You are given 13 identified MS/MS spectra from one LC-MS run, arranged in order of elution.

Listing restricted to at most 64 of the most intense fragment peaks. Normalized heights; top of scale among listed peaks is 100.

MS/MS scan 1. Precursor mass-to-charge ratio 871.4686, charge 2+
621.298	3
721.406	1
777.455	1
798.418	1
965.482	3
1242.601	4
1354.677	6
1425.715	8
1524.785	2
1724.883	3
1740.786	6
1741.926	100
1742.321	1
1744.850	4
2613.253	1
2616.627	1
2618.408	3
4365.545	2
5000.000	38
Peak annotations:
m/z 777.455: y7
m/z 721.406: b6
m/z 965.482: b8 +ED
m/z 621.298: b10²⁺ +FE
m/z 1354.677: b11 +L
m/z 1425.715: b12 +A
m/z 1524.785: b13 +V
m/z 798.418: b14²⁺ +A
m/z 1741.926: precursor
Candidate sequences:
1. RVHVTQEDFELAVAK, probability 0.90
Modifications: none; Monoisotopic mass: 1740.9159 Da

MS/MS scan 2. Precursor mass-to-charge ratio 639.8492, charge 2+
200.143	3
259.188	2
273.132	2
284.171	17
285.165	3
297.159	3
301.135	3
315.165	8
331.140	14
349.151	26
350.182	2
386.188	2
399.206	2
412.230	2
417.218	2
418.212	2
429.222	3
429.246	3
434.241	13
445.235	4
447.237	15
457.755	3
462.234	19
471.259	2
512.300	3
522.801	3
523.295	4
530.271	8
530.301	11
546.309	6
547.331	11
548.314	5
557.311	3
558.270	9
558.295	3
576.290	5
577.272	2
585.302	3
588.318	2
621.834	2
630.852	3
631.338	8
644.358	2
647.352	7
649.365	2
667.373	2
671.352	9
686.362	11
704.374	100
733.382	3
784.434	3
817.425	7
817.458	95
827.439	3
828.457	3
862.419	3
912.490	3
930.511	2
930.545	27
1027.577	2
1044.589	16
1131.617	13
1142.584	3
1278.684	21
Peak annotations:
m/z 284.171: y2 +HK
m/z 447.237: y3 +Y
m/z 546.309: y4 +V
m/z 647.352: y5 +T
m/z 704.374: y6 +G
m/z 817.458: y7 +L
m/z 930.545: y8 +L
m/z 1044.589: y9 +N
m/z 522.801: y9²⁺
m/z 1131.617: y10 +S
m/z 349.151: b3 +FSN
m/z 462.234: b4 +L
m/z 733.382: b7 +LGT
m/z 429.222: y3-H2O
m/z 686.362: y6-H2O
m/z 331.140: b3-H2O
m/z 557.311: b5-H2O
m/z 558.295: b5-NH3
m/z 434.241: a4
m/z 631.338: precursor-NH3²⁺
m/z 1278.684: precursor
m/z 297.159: internal SNL-H2O
m/z 315.165: internal SNL
Candidate sequences:
1. FSNLLGTVYHK, probability 0.99
Modifications: none; Monoisotopic mass: 1277.6768 Da

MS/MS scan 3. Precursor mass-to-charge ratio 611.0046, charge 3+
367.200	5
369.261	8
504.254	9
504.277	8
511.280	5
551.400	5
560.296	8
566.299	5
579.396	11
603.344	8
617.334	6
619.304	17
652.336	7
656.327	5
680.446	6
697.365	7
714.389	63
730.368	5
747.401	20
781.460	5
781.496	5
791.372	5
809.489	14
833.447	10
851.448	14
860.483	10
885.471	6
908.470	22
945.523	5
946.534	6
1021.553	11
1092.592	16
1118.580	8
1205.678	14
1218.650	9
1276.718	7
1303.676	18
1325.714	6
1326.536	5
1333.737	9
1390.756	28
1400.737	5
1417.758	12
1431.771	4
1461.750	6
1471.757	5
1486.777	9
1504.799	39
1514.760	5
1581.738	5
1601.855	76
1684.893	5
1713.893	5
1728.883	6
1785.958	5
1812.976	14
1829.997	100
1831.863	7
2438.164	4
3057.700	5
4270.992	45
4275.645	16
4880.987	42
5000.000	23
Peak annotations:
m/z 504.254: y6
m/z 617.334: y7 +L
m/z 714.389: y8 +P
m/z 851.448: y9 +H
m/z 908.470: y10 +G
m/z 1021.553: y11 +L
m/z 511.280: y11²⁺
m/z 1092.592: y12 +A
m/z 1205.678: y13 +I
m/z 603.344: y13²⁺
m/z 1276.718: y14 +A
m/z 1333.737: y15 +G
m/z 1390.756: y16 +G
m/z 1504.799: y17 +N
m/z 697.365: y8-NH3
m/z 833.447: y9-H2O
m/z 1486.777: y17-H2O
Candidate sequences:
1. LNVNGGAIALGHPLGGSGAR, probability 0.99
Modifications: none; Monoisotopic mass: 1829.9860 Da
Apparently also in the isolation window: RVLPLTEC[Carbamidomethyl]LKDTVER, 3+, precursor 610.34. Ions: b3 369.261, y4 504.277, b5 579.396, y5 619.304, b6 680.446, y6 747.401, b7 809.489, y7 860.483

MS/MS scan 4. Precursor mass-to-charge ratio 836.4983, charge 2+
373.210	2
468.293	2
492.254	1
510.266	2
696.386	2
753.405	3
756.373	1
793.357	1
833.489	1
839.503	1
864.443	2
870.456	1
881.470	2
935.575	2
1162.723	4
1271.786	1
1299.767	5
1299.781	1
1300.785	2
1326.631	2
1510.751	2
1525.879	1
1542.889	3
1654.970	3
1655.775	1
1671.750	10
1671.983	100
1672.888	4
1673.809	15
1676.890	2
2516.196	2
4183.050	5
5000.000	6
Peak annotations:
m/z 373.210: y3 +PEK
m/z 510.266: y4 +H
m/z 833.489: y7 +PLL
m/z 839.503: b7
m/z 1162.723: b10 +PLL
m/z 1299.781: b11 +H
m/z 1525.879: b13 +PE
m/z 492.254: y4-H2O
m/z 1271.786: a11
m/z 1671.983: precursor
Candidate sequences:
1. LREVVELPLLHPEK, probability 0.90
Modifications: none; Monoisotopic mass: 1670.9719 Da

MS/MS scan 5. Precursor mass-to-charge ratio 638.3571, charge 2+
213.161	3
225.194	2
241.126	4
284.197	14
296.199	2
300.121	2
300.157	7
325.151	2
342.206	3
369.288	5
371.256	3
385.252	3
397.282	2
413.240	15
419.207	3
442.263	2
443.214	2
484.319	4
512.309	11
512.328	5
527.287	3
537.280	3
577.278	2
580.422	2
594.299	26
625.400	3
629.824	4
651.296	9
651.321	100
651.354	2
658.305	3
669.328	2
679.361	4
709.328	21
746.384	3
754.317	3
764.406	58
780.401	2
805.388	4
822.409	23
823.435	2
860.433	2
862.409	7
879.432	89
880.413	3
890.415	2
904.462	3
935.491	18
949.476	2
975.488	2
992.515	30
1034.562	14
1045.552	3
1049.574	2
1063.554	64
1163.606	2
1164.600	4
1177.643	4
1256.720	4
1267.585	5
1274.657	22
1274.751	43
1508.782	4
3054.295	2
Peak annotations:
m/z 537.280: y4
m/z 594.299: y5 +G
m/z 651.321: y6 +G
m/z 764.406: y7 +L
m/z 879.432: y8 +D
m/z 992.515: y9 +L
m/z 1063.554: y10 +A
m/z 213.161: b2 +VL
m/z 284.197: b3 +A
m/z 397.282: b4 +L
m/z 512.309: b5 +D
m/z 625.400: b6 +L
m/z 419.207: y3-NH3
m/z 577.278: y5-NH3
m/z 862.409: y8-NH3
m/z 975.488: y9-NH3
m/z 1045.552: y10-H2O
m/z 369.288: a4
m/z 300.157: internal ALD
m/z 413.240: internal LALD
Candidate sequences:
1. VLALDLGGTNFR, probability 0.99
Modifications: none; Monoisotopic mass: 1274.6983 Da

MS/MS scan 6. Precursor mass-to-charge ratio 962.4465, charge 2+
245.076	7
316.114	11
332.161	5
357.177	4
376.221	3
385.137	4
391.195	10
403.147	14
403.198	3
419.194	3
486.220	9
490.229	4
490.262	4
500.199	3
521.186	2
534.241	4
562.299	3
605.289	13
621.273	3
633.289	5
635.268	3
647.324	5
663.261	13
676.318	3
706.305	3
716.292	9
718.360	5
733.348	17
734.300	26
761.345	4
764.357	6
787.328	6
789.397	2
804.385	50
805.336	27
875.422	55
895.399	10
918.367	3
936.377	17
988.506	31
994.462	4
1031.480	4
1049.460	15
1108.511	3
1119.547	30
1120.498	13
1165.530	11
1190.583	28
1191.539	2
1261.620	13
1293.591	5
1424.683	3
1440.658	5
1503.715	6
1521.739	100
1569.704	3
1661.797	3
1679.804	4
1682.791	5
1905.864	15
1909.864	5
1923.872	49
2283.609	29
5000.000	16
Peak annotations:
m/z 1119.547: y10
m/z 1190.583: y11 +A
m/z 1261.620: y12 +A
m/z 1424.683: y13 +Y
m/z 1521.739: y14 +P
m/z 1679.804: y16 +AS
m/z 245.076: b2 +DE
m/z 316.114: b3 +A
m/z 403.147: b4 +S
m/z 500.199: b5 +P
m/z 663.261: b6 +Y
m/z 734.300: b7 +A
m/z 805.336: b8 +A
m/z 1503.715: y14-H2O
m/z 1661.797: y16-H2O
m/z 385.137: b4-H2O
m/z 716.292: b7-H2O
m/z 787.328: b8-H2O
m/z 635.268: a6
m/z 706.305: a7
m/z 1923.872: precursor
m/z 332.161: internal PYA
m/z 403.198: internal PYAA
m/z 419.194: internal ASPY
Candidate sequences:
1. DEASPYAAM[Oxidation]LAAQDVAER, probability 0.90
Modifications: oxidation on M9; Monoisotopic mass: 1922.8680 Da

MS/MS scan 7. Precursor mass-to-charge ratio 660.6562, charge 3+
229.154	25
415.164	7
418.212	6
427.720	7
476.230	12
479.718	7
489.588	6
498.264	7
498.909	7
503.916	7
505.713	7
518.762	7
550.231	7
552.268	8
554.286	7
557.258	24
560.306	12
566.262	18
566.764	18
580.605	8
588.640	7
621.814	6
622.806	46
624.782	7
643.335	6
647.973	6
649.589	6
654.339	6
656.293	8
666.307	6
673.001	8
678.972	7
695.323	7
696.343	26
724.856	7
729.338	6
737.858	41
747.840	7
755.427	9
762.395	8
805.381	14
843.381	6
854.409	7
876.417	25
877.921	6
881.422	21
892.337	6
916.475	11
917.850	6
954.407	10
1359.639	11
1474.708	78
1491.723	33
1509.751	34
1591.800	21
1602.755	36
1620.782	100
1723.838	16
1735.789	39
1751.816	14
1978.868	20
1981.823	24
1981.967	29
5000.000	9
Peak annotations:
m/z 229.154: y2 +PL
m/z 695.323: b6
m/z 881.422: b8 +SV
m/z 566.262: b10²⁺ +SY
m/z 622.806: b11²⁺ +L
m/z 696.343: b12²⁺ +F
m/z 1620.782: b14 +TQ
m/z 1751.816: b15 +M
m/z 876.417: b15²⁺
m/z 557.258: b10-H2O²⁺
m/z 1474.708: b13-H2O
m/z 737.858: b13-H2O²⁺
m/z 1602.755: b14-H2O
m/z 566.764: b10²⁺ M+1
Candidate sequences:
1. RTHNGESVSYLFTQMPL, probability 0.90
Modifications: none; Monoisotopic mass: 1978.9571 Da

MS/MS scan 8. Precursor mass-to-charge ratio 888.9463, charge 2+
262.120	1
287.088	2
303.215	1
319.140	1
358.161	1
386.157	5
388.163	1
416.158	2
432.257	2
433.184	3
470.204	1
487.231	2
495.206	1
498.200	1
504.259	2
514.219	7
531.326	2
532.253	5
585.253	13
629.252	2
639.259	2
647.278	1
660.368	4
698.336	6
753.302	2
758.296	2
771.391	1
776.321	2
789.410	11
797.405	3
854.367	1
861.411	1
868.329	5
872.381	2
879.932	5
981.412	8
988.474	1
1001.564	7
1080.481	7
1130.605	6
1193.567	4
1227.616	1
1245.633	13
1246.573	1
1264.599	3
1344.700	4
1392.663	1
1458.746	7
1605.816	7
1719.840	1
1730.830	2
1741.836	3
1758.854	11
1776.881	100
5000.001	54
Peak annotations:
m/z 303.215: y2 +KR
m/z 432.257: y3 +E
m/z 531.326: y4 +V
m/z 660.368: y5 +E
m/z 789.410: y6 +E
m/z 1001.564: y8 +LV
m/z 1130.605: y9 +E
m/z 1245.633: y10 +D
m/z 1344.700: y11 +V
m/z 1458.746: y12 +N
m/z 1605.816: y13 +F
m/z 319.140: b3 +GNF
m/z 433.184: b4 +N
m/z 532.253: b5 +V
m/z 647.278: b6 +D
m/z 776.321: b7 +E
m/z 988.474: b9 +LV
m/z 1227.616: y10-H2O
m/z 416.158: b4-NH3
m/z 872.381: b8-NH3
m/z 504.259: a5
m/z 879.932: precursor-H2O²⁺
m/z 1776.881: precursor
m/z 358.161: internal DEL
Candidate sequences:
1. GNFNVDELVEEVEKR, probability 0.99
Modifications: none; Monoisotopic mass: 1775.8690 Da

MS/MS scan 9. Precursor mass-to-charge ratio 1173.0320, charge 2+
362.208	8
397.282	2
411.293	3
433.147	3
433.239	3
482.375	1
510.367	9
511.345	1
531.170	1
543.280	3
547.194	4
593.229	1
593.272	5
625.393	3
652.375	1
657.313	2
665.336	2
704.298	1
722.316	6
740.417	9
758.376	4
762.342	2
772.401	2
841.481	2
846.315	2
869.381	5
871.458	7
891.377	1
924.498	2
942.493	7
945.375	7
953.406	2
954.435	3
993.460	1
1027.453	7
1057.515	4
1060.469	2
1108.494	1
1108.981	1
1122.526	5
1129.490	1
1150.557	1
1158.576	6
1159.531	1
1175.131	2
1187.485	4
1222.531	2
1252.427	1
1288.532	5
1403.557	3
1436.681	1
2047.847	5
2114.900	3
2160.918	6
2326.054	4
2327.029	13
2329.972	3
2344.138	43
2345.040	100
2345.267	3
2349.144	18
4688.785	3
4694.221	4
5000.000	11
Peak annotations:
m/z 362.208: y3 +SQK
m/z 433.239: y4 +A
m/z 593.272: y5 +C[Carbamidomethyl]
m/z 722.316: y6 +E
m/z 869.381: y7 +F
m/z 1027.453: y9 +GT
m/z 1187.485: y10 +C[Carbamidomethyl]
m/z 1288.532: y11 +T
m/z 1403.557: y12 +D
m/z 2047.847: y18
m/z 2160.918: y19 +I
m/z 411.293: b4
m/z 510.367: b5 +V
m/z 625.393: b6 +D
m/z 740.417: b7 +D
m/z 871.458: b8 +M
m/z 942.493: b9 +A
m/z 1057.515: b10 +D
m/z 1158.576: b11 +T
m/z 704.298: y6-H2O
m/z 953.406: y8-NH3
m/z 924.498: b9-H2O
m/z 2345.040: precursor
m/z 397.282: internal AILV
Candidate sequences:
1. IAILVDDMADTC[Carbamidomethyl]GTFEC[Carbamidomethyl]ASQK, probability 0.99
Modifications: carbamidomethylation on C12 and carbamidomethylation on C17; Monoisotopic mass: 2344.0385 Da

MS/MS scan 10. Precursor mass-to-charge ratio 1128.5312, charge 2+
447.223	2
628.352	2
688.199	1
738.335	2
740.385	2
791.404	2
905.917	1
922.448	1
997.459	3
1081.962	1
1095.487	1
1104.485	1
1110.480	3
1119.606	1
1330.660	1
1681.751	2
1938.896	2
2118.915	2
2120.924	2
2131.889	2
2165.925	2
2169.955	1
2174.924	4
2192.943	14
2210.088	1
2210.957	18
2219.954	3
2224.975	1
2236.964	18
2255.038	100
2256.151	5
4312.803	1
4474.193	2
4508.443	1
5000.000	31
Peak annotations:
m/z 740.385: y6
m/z 1330.660: y12
m/z 1681.751: y15 +YGM
m/z 1938.896: y18 +EGA
m/z 447.223: b4
m/z 738.335: b7 +GAY
Candidate sequences:
1. FIGEGAYGMVASAFDHATQQR, probability 0.90
Modifications: none; Monoisotopic mass: 2255.0430 Da

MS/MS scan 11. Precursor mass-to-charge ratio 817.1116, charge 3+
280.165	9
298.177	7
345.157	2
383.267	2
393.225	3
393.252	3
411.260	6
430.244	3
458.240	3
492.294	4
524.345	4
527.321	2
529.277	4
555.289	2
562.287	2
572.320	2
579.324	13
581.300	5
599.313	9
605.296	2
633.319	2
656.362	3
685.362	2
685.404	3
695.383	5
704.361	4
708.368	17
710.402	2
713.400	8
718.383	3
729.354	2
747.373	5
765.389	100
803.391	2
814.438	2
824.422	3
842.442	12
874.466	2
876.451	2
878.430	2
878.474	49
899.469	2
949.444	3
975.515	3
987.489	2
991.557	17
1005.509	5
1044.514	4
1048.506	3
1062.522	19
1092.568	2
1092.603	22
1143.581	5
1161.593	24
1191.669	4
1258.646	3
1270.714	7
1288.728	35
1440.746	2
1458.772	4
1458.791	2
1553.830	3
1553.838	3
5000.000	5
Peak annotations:
m/z 393.225: y3 +FAR
m/z 492.294: y4 +V
m/z 579.324: y5 +S
m/z 708.368: y6 +E
m/z 765.389: y7 +G
m/z 878.474: y8 +I
m/z 991.557: y9 +L
m/z 1092.603: y10 +T
m/z 1191.669: y11 +V
m/z 1288.728: y12 +P
m/z 345.157: b3 +WTG
m/z 458.240: b4 +I
m/z 529.277: b5 +A
m/z 713.400: b7 +AL
m/z 842.442: b8 +E
m/z 1005.509: b9 +Y
m/z 1062.522: b10 +G
m/z 1161.593: b11 +V
m/z 1258.646: b12 +P
m/z 1458.772: b14 +VT
m/z 747.373: y7-H2O
m/z 1270.714: y12-H2O
m/z 695.383: b7-H2O
m/z 987.489: b9-H2O
m/z 1044.514: b10-H2O
m/z 1143.581: b11-H2O
m/z 1440.746: b14-H2O
m/z 1553.838: b15-H2O
m/z 430.244: a4
m/z 685.404: a7
m/z 280.165: internal PVT-H2O
m/z 298.177: internal PVT
m/z 411.260: internal PVTL
m/z 524.345: internal PVTLI
Candidate sequences:
1. WTGIAALEYGVPVTLIGESVFAR, probability 0.95
Modifications: none; Monoisotopic mass: 2448.3053 Da

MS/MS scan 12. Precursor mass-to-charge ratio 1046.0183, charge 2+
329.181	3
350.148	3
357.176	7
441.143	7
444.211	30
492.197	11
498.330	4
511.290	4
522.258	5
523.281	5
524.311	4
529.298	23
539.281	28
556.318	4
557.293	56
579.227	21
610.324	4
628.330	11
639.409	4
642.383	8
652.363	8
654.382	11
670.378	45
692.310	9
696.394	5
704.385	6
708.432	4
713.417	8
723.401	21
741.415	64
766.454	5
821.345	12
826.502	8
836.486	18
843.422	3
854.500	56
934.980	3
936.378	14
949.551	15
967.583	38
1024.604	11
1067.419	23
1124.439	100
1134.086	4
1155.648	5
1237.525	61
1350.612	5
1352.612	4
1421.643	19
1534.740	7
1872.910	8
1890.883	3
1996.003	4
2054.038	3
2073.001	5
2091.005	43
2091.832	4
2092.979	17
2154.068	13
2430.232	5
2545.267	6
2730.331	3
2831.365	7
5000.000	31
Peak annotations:
m/z 492.197: y4
m/z 579.227: y5 +S
m/z 692.310: y6 +L
m/z 821.345: y7 +E
m/z 936.378: y8 +D
m/z 1067.419: y9 +M
m/z 1124.439: y10 +G
m/z 1237.525: y11 +L
m/z 1350.612: y12 +I
m/z 1421.643: y13 +A
m/z 1534.740: y14 +I
m/z 1890.883: y17 +QDI
m/z 329.181: b3 +SLQ
m/z 444.211: b4 +D
m/z 557.293: b5 +I
m/z 670.378: b6 +I
m/z 741.415: b7 +A
m/z 854.500: b8 +I
m/z 967.583: b9 +L
m/z 1024.604: b10 +G
m/z 1155.648: b11 +M
m/z 1872.910: y17-H2O
m/z 539.281: b5-H2O
m/z 652.363: b6-H2O
m/z 723.401: b7-H2O
m/z 836.486: b8-H2O
m/z 529.298: a5
m/z 642.383: a6
m/z 713.417: a7
m/z 826.502: a8
m/z 2091.005: precursor
m/z 357.176: internal LQD
Candidate sequences:
1. SLQDIIAILGMDELSDDDK, probability 0.99
Modifications: none; Monoisotopic mass: 2090.0089 Da

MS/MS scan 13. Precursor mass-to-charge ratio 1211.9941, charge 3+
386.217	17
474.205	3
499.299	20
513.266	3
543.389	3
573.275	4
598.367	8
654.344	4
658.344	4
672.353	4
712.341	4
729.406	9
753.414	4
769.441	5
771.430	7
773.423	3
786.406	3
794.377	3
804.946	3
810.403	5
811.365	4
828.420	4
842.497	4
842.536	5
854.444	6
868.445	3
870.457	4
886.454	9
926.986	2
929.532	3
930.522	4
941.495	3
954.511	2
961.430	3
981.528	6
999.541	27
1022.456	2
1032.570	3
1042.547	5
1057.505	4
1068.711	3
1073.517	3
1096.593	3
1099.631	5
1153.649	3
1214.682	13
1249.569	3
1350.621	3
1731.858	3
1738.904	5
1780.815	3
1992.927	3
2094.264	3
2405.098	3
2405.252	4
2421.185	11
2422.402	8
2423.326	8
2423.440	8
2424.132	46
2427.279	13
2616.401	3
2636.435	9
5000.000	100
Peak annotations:
m/z 386.217: y3 +PNR
m/z 499.299: y4 +L
m/z 598.367: y5 +V
m/z 729.406: y6 +M
m/z 842.497: y7 +L
m/z 929.532: y8 +S
m/z 1099.631: y10 +VA
m/z 672.353: b7
m/z 771.430: b8 +V
m/z 886.454: b9 +D
m/z 999.541: b10 +I
m/z 1096.593: b11 +P
m/z 654.344: b7-H2O
m/z 753.414: b8-H2O
m/z 868.445: b9-H2O
m/z 981.528: b10-H2O
m/z 2405.252: b23-NH3
m/z 2616.401: b25-H2O
m/z 474.205: internal NDLM
Candidate sequences:
1. LTDAGTLVDIPGLNDLMLVQINDIVASLMVLPNR, probability 0.90
Modifications: none; Monoisotopic mass: 3632.9521 Da

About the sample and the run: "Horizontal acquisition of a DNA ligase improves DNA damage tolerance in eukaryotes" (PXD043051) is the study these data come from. The sample analysed here came from Adineta vaga. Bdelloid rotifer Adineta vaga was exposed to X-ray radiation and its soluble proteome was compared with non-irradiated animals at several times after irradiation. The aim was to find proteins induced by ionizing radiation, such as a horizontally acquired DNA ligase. Enzyme used for proteolysis: trypsin. The experiment used timsTOF Pro as its mass spectrometer.